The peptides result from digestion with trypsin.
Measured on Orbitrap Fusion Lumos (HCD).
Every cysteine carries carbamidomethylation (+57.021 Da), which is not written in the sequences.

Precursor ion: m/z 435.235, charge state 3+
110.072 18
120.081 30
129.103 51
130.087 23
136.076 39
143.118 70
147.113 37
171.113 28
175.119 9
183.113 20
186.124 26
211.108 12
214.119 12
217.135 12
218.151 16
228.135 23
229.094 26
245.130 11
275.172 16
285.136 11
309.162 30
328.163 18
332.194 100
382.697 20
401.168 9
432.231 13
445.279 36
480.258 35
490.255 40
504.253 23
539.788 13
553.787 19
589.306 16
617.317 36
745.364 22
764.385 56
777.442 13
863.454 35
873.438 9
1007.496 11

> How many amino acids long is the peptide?
The peptide is 11 residues long.

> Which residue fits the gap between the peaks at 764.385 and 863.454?
Between the peaks lies a gap of 99.069, matching valine (V), for which the residue mass is 99.068.

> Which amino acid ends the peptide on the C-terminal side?
Residue: arginine (R).

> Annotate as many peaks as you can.
764.385 y6, 617.317 y5, 480.258 y4, 863.454 y7, 120.081 immonium F, 309.162 y5++, 228.135 b2, 382.697 y6++, 110.072 immonium H, 328.163 int. NNV, 432.231 y7++, 211.108 b2-NH3, 175.119 y1

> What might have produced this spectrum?
1. LNNVVFHFTGR	0.99
Probable second peptide in the scan: AVDDPKHPFVAIIGGAK, 4+, precursor 434.49. Ions: 147.113 y1, 171.113 b2, 218.151 y2, 275.172 y3, 332.194 y4, 401.168 b4, 445.279 y5, 1007.496 b9